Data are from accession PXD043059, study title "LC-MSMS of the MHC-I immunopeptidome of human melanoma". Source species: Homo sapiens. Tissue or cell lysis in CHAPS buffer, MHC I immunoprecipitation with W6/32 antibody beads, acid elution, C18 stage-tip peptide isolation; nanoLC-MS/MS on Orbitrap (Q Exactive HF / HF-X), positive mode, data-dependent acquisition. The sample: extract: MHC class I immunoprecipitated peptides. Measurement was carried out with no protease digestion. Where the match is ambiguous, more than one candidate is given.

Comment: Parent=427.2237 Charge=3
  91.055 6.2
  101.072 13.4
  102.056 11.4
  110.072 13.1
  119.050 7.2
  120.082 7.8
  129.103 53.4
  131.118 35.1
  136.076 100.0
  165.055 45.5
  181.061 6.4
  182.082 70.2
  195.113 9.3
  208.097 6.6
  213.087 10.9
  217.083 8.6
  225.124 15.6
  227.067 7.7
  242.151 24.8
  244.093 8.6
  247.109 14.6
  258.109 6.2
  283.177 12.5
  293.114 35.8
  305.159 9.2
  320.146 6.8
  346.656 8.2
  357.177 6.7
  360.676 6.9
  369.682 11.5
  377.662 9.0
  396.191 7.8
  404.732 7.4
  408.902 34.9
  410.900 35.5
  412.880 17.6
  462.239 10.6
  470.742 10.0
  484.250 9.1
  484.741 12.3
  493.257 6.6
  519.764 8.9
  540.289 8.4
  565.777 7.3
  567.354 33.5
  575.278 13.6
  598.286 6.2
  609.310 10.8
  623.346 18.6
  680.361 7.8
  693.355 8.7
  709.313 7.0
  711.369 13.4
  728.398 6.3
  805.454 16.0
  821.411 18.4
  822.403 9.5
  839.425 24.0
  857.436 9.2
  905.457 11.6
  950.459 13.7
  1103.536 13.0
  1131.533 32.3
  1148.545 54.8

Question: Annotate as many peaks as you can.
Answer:
182.082 → y1
680.361 → y5
404.732 → y6^2
462.239 → y7^2
519.764 → y8^2
242.151 → b2
357.177 → b3
728.398 → b6
293.114 → y2-18
1148.545 → y9-18
575.278 → y9-17^2
225.124 → b2-17
711.369 → b6-17
101.072 → immonium Q
102.056 → immonium E
136.076 → immonium Y

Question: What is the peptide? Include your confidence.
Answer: LQDDKKLQEY
Match confidence: almost certain, 99%

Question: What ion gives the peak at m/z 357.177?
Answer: Assignment for m/z 357.177: b3, i.e. the first 3 residues (LQD), charge 1+.

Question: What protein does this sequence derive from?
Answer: Large proline-rich protein BAG6 (BAG6, P46379), residues 66 to 75.

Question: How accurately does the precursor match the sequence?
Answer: Calculation gives m/z 427.2225, hence an error of +2.9 ppm.